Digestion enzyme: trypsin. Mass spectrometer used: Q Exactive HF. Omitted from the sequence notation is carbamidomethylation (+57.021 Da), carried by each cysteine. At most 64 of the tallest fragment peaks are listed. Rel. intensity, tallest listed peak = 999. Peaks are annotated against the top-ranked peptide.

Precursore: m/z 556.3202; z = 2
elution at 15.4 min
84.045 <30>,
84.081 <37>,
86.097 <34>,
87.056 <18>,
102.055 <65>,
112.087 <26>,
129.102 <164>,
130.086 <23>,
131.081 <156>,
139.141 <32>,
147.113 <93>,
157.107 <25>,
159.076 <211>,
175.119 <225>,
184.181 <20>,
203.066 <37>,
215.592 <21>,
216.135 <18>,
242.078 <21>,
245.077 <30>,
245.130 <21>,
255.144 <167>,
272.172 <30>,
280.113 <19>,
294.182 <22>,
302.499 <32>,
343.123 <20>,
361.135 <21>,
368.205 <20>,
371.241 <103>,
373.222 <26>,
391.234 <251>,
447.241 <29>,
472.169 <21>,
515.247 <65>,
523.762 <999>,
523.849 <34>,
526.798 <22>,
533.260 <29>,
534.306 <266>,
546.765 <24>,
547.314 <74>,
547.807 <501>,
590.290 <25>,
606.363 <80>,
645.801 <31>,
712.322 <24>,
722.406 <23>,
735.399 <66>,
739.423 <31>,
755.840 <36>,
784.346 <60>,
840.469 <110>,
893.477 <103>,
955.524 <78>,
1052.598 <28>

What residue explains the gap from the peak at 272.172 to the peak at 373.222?
They sit 101.050 apart, and that matches threonine (T) (residue mass 101.048).

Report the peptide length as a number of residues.
Peptide length = 9 residues.

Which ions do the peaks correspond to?
175.119 is y1, 272.172 is y2, 373.222 is y3, 955.524 is y8, 739.423 is b6, 840.469 is b7, 157.107 is y1-H2O, 255.144 is y2-NH3, 722.406 is b6-NH3, 547.314 is parent-H2O++, 547.807 is parent-NH3++, 84.045 is imm(Q-NH3), 86.097 is imm(L/I), 87.056 is imm(N), 112.087 is imm(R-NH3)

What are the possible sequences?
RVQLNQTPR - almost certain